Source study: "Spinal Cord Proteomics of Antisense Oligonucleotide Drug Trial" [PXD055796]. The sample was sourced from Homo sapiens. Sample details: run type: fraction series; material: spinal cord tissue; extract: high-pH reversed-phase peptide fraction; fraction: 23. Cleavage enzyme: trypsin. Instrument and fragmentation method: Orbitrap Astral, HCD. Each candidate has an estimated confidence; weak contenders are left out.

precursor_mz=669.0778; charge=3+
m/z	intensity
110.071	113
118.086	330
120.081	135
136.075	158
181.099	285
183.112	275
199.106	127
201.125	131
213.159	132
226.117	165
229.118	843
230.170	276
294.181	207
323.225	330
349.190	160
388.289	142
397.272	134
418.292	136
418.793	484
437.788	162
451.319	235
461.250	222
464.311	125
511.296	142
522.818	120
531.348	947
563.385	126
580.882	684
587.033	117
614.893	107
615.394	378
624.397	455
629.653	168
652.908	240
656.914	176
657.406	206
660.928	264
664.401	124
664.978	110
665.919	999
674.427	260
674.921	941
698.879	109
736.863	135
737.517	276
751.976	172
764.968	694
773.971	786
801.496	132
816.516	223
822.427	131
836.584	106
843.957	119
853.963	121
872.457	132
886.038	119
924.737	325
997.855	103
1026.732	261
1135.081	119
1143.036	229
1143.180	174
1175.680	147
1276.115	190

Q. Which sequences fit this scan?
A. (+304.21)-K(+304.21)VPQVSTPTLVEV 0.99

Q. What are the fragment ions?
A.
665.919 → b7-H2O++
531.348 → b4++
674.921 → b7++
229.118 → y2-H2O
773.971 → b9++
764.968 → b9-H2O++
580.882 → b5++
418.793 → b2++
624.397 → b6++
615.394 → b6-H2O++
118.086 → y1
737.517 → b1
226.117 → PQ internal
213.159 → LV internal
199.106 → TP internal
836.584 → b2

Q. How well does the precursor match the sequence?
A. 0.0 ppm, based on a calculated m/z of 669.0778.

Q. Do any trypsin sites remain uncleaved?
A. Number missed: 1, directly after K1.

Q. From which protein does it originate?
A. Albumin (ALB, P02768), residues 438 to 450; the same sequence is also encoded elsewhere (other genes: 1).

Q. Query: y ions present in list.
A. y1.